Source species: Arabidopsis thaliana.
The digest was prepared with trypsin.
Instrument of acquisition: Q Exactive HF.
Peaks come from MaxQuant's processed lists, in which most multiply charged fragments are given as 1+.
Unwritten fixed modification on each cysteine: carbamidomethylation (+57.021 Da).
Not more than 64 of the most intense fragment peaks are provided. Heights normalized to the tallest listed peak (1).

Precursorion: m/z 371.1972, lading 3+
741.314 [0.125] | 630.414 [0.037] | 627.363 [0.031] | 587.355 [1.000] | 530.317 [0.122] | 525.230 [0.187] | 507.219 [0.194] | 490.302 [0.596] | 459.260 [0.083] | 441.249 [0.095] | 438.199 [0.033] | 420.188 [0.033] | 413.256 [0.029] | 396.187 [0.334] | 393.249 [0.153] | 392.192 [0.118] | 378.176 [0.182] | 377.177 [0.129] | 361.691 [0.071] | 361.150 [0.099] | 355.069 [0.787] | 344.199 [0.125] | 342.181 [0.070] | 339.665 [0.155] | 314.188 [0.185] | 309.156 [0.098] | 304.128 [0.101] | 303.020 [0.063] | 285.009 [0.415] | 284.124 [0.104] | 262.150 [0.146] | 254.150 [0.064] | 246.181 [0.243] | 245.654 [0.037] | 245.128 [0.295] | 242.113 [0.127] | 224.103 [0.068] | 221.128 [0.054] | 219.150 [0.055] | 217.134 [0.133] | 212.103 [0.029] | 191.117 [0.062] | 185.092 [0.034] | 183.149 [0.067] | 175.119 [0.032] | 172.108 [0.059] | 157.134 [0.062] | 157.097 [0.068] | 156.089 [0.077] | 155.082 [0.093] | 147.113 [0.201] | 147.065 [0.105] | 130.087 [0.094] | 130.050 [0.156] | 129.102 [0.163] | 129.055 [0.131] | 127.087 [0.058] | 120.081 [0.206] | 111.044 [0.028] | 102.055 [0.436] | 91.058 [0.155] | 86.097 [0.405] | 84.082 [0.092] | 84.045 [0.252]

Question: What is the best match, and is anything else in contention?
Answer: SPGPGEPPFVK - confident, 99%

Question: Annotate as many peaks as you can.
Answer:
- y1, 147.113
- y2, 246.181
- y3, 393.249
- y4, 490.302
- y4++, 245.654
- y5, 587.355
- b2, 185.092
- b3, 242.113
- b5, 396.187
- b6, 525.230
- y1-H2O, 129.102
- y1-NH3, 130.087
- b3-H2O, 224.103
- b5-H2O, 378.176
- b6-H2O, 507.219
- a2, 157.097
- int GPG, 212.103
- int PGE, 284.124
- int PGPG, 309.156
- int PPF, 342.181
- int PFV, 344.199
- int PGPGE, 438.199
- int PPFV, 441.249
- Imm-E-H2O, 84.045
- Imm-K-NH3, 84.082
- Imm-E, 102.055
- Imm-F, 120.081

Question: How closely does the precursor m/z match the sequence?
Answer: Against the calculated m/z of 371.1976, the error is -1.1 ppm.

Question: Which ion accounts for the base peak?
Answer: The peak at m/z 587.355 is y5: the last 5 residues (PPFVK), charge 1+.

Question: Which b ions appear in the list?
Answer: b2, b3, b5 and b6.